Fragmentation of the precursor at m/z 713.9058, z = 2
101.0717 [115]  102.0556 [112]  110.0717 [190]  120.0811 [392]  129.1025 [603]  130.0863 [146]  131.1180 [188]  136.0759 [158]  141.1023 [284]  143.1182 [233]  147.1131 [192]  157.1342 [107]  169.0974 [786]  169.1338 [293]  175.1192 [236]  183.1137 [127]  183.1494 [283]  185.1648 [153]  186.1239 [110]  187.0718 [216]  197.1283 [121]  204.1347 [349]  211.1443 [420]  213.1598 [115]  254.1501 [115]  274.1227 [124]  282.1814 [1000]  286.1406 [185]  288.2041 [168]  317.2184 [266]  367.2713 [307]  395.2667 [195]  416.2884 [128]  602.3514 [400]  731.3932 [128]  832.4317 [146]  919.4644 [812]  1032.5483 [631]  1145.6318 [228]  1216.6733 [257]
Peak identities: 175.12 (y1 +R), 288.20 (y2 +L), 832.43 (y6), 919.46 (y7 +S), 1032.55 (y8 +I), 1145.63 (y9 +I), 1216.67 (y10 +A), 211.14 (b2 +LP), 282.18 (b3 +A), 395.27 (b4 +I), 183.15 (a2), 367.27 (a4), 141.10 (int(PA-CO)), 169.10 (int(PA)), 101.07 (immonium Q), 102.06 (immonium E)
Putative peptide: LPAIISTWQELR
ID confidence: secure
Modified residues: none; Molecular formula: C66H107N17O18; Bond coverage: 7 of 11; From protein: Serine--tRNA ligase, mitochondrial (SARS2, Q9NP81); Taxon: Homo sapiens

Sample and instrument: Species of origin: Homo sapiens. Note that fragmentation was by HCD.